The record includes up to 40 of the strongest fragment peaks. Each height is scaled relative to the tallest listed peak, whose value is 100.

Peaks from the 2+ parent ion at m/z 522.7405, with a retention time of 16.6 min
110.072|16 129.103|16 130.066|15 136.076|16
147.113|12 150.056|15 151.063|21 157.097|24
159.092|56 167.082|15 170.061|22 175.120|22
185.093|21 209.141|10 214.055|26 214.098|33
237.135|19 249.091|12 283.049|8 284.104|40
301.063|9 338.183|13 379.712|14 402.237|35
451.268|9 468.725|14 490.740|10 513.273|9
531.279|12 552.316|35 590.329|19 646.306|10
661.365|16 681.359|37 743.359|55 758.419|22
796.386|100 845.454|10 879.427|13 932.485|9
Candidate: TM[+15.9949]DETLYR - 0.99
Theoretical neutral mass: 1043.4594 Da
Error: +6.8 ppm
Bond coverage: 6 of 7
Neutral mass: 1043.466 Da
Peaks accounted for:
m/z 136.076: imm(Y)
m/z 175.120: y1
m/z 185.093: b2-CH4SO
m/z 249.091: b2
m/z 338.183: y2
m/z 451.268: y3
m/z 490.740: precursor-CH4SO^2
m/z 552.316: y4
m/z 681.359: y5
m/z 796.386: y6
m/z 879.427: y7-CH4SO
Probably co-isolated: LSSPATLNSR, charge 2, m/z 523.29; its peaks: y5 590.329, y6 661.365, y7 758.419, y8 845.454, y9 932.485

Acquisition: The sample was prepared from Saccharomyces cerevisiae. Sample details: material: mitochondria; genotype: fmp40 deletion; method: Orbitrap Exploris 480, DDA positive mode. Protease for the digest: trypsin. Fragmentation used: HCD.